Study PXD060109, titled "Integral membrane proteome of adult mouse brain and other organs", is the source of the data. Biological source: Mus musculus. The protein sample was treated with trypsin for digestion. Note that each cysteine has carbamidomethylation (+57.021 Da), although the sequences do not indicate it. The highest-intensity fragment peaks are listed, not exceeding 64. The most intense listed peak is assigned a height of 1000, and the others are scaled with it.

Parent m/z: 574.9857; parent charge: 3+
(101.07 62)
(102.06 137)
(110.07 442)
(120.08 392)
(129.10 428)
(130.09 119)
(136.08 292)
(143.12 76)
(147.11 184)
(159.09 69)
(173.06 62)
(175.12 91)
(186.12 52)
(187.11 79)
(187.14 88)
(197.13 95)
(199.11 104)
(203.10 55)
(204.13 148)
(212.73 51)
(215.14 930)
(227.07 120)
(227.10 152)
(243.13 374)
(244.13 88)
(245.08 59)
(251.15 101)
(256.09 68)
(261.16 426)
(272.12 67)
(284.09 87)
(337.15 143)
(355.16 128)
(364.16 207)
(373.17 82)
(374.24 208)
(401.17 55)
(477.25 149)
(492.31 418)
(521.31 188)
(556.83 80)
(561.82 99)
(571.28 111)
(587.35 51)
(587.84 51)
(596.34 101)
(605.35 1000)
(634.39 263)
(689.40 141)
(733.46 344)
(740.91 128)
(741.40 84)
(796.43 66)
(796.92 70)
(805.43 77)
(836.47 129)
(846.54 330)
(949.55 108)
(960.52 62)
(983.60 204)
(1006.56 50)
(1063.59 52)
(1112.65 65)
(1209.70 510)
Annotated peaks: [(147.11, "y1 +K"), (204.13, "y2 +G"), (261.16, "y3 +G"), (374.24, "y4 +L"), (521.31, "y5 +F"), (634.39, "y6 +L"), (733.46, "y7 +V"), (846.54, "y8 +L"), (983.60, "y9 +H"), (492.31, "y9²⁺"), (1112.65, "y10 +Q[Deamidated]"), (556.83, "y10²⁺"), (1209.70, "y11 +P"), (605.35, "y11²⁺"), (740.91, "y14²⁺ +DGV"), (805.43, "y15²⁺ +E"), (243.13, "b2 +IE"), (129.10, "y1-H2O"), (130.09, "y1-NH3"), (186.12, "y2-H2O"), (187.11, "y2-NH3"), (244.13, "y3-NH3"), (796.43, "y15-H2O²⁺"), (796.92, "y15-NH3²⁺"), (215.14, "a2"), (173.06, "internal DG"), (197.13, "internal VP"), (199.11, "internal PQ[Deamidated]-CO"), (227.07, "internal ED-H2O"), (227.10, "internal PQ[Deamidated]"), (245.08, "internal ED"), (251.15, "internal HL"), (272.12, "internal DGV"), (364.16, "internal PQ[Deamidated]H"), (401.17, "internal EDGV"), (477.25, "internal PQ[Deamidated]HL"), (689.40, "internal PQ[Deamidated]HLVL"), (102.06, "E immonium"), (110.07, "H immonium"), (120.08, "F immonium")]
Call: IEDGVPQ[Deamidated]HLVLFLGGK
Match confidence: secure, 99%
PTMs: deamidation on Q7 | Formula: C80H127N19O23 | Intensity explained: 81% | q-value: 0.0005 | Protein match: Collagen alpha-3(VI) chain (Col6a3, E9PWQ3) | Organism: Mus musculus | Observed mass: 1721.935 Da | Stretches of unproven order: D3-V5